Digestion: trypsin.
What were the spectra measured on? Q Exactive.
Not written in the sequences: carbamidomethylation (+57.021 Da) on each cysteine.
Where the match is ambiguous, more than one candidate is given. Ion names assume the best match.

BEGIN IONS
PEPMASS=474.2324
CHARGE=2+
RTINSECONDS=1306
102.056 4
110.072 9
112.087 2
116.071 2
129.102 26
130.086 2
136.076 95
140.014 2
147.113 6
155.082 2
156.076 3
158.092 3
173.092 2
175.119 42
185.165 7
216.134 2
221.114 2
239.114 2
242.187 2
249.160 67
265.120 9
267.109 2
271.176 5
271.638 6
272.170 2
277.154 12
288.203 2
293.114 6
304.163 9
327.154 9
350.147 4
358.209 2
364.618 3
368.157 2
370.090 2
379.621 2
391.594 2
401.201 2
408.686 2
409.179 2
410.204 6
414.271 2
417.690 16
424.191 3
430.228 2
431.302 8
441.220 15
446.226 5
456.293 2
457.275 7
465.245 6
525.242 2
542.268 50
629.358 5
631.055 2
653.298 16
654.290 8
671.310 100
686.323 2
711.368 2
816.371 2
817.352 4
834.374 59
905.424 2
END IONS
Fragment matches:
m/z 102.06: imm E
m/z 110.07: imm H
m/z 112.09: imm R-17
m/z 136.08: imm Y
m/z 158.09: y1-17
m/z 175.12: y1
m/z 239.11: internal TH
m/z 249.16: a2
m/z 265.12: internal YE-28
m/z 267.11: internal HE
m/z 271.64: y4^2+
m/z 277.15: b2
m/z 293.11: internal YE
m/z 304.16: y2
m/z 327.15: y5-18^2+
m/z 350.15: internal ETH-18
m/z 368.16: internal ETH
m/z 408.69: y6-18^2+
m/z 409.18: y6-17^2+
m/z 417.69: y6^2+
m/z 424.19: y3-17
m/z 441.22: y3
m/z 525.24: y4-17
m/z 542.27: y4
m/z 653.30: y5-18
m/z 654.29: y5-17
m/z 671.31: y5
m/z 817.35: y6-17
m/z 834.37: y6
First choice: LYETHER (99%)
Molecular formula: C41H62N12O14
Theoretical neutral mass: 946.4508 Da
Explained intensity: 81%
Bonds covered: 6 of 6
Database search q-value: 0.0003
Observed mass: 946.450 Da
Order not fixed by the main ion series: none